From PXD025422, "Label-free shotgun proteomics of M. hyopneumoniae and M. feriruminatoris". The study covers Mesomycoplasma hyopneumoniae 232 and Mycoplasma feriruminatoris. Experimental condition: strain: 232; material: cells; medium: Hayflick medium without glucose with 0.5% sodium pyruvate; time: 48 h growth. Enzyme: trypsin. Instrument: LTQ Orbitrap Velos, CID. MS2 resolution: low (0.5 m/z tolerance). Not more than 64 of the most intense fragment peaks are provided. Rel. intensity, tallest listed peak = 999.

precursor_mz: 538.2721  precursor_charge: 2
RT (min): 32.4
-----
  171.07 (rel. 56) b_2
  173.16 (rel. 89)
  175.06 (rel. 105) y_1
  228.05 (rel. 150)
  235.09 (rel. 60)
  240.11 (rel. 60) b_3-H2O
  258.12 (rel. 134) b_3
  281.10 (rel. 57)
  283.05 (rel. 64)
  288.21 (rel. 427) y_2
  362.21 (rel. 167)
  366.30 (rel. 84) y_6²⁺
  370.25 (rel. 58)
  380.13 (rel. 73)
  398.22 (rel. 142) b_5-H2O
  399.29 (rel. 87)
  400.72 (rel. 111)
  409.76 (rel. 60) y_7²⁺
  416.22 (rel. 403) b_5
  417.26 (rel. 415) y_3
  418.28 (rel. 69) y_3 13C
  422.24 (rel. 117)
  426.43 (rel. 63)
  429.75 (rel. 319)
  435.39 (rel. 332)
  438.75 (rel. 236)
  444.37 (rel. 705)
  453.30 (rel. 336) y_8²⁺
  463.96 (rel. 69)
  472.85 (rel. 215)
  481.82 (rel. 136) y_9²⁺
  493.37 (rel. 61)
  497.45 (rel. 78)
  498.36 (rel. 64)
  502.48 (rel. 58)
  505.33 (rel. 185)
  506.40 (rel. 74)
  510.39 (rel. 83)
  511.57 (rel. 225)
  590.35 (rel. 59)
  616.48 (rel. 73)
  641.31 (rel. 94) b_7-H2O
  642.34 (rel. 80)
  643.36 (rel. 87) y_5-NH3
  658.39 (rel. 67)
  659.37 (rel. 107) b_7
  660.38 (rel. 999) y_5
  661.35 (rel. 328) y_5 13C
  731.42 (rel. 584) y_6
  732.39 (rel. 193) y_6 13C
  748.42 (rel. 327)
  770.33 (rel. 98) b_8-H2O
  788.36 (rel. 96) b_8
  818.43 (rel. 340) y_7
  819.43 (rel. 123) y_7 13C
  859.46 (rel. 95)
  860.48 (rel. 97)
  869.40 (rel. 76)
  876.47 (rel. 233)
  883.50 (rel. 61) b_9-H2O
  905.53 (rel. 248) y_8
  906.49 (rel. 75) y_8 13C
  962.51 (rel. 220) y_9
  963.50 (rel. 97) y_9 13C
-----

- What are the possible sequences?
  * LGSSAQDEIR (prob. 99%)